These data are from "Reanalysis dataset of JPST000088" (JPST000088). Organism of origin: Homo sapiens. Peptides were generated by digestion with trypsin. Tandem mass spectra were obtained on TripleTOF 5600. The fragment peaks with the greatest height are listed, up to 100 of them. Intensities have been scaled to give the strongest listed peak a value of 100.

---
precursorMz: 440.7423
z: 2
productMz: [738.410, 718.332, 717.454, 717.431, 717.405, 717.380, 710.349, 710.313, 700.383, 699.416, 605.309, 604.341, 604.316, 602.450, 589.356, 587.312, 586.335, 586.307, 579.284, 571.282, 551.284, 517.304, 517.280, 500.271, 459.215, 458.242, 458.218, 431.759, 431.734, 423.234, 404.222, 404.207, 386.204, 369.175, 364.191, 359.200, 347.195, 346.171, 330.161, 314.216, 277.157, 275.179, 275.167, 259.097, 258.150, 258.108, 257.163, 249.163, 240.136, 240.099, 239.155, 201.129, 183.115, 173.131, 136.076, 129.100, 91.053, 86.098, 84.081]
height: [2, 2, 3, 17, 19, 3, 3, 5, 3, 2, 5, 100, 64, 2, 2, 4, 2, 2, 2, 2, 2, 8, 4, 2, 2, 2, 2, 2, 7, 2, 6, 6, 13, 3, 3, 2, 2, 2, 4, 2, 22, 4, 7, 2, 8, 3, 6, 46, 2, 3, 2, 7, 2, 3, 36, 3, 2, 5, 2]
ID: YLSLEQK
Est. probability: 0.98
Modified residues: none; Elemental formula: C40H65N9O13; Calculated mass: 879.4702 Da; Share of listed intensity explained: 63%; Cleavages seen: 5 of 6; Species: Homo sapiens; Order taken from the database: Q6-K7
Annotated peaks: y5 604.341 | a2 249.163 | Y immonium 136.076 | b2 277.157 | y6 717.405 | y3-H2O 386.204 | y4 517.304 | y2-NH3 258.150 | prec-H2O^2 431.734 | y2 275.167 | y2-H2O 257.163 | y3 404.207 | L/I immonium 86.098 | y5-NH3 587.312 | y6-NH3 700.383 | b3 364.191 | y4-NH3 500.271 | y6-H2O 699.416 | y5-H2O 586.335 | b3-H2O 346.171 | K-NH3 immonium 84.081